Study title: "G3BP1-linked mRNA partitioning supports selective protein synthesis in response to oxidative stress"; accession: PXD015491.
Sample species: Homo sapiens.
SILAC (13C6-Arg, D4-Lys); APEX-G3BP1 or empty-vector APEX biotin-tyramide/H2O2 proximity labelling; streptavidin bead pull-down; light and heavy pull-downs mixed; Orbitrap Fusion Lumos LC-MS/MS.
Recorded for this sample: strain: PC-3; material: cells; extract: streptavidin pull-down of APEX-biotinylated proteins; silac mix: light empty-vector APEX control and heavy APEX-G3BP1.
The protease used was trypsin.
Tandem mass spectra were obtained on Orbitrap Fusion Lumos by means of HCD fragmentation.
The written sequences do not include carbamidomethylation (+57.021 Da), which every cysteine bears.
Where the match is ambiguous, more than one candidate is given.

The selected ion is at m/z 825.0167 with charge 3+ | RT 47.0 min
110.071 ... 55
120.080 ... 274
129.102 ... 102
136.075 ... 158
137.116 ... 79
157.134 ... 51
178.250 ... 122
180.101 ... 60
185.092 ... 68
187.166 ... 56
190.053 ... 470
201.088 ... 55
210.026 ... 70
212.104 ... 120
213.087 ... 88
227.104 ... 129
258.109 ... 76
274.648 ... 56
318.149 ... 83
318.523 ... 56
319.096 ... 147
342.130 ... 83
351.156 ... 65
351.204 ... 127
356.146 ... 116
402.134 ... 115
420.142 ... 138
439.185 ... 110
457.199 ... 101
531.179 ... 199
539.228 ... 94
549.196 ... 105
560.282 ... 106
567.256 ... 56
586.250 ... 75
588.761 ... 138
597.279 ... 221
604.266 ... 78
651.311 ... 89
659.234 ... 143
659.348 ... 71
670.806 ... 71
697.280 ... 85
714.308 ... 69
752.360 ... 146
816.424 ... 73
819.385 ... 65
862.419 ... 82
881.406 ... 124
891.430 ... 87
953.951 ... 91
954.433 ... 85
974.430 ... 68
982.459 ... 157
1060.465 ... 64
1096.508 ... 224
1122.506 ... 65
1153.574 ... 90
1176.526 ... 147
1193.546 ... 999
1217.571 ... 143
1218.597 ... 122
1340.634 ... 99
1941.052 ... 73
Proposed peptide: [+42.0106]-M[+15.9949]ETEQPEETFPNTETNGEFGK
Confidence: 0.99
Modifications: acetylation on the N-terminus and oxidation on M1 | Molecular formula: C104H153N25O43S | Calculated mass: 2472.0275 Da | Share of listed intensity explained: 62% | Bonds covered: 12 of 20 | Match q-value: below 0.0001 | From protein: Heterogeneous nuclear ribonucleoprotein K (HNRNPK, P61978) | Protein positions: 1-21 | Taxon: Homo sapiens
Peaks accounted for: y11 (1193.546) | b1 (190.053) | imm. F (120.080) | y10 (1096.508) | y11++ (597.279) | b4-H2O (531.179) | y9 (982.459) | b2 (319.096) | y11-NH3 (1176.526) | y7 (752.360) | b5-H2O (659.234) | b3 (420.142) | y11-NH3++ (588.761) | internal PE (227.104) | y3 (351.204) | y8 (881.406) | internal PN (212.104) | b3-CH4SO (356.146) | b3-H2O (402.134) | b4 (549.196) | y1-H2O (129.102) | y12 (1340.634) | y6 (651.311) | y17-NH3++ (954.433) | internal PEETF (604.266) | internal EQ (258.109) | y12++ (670.806)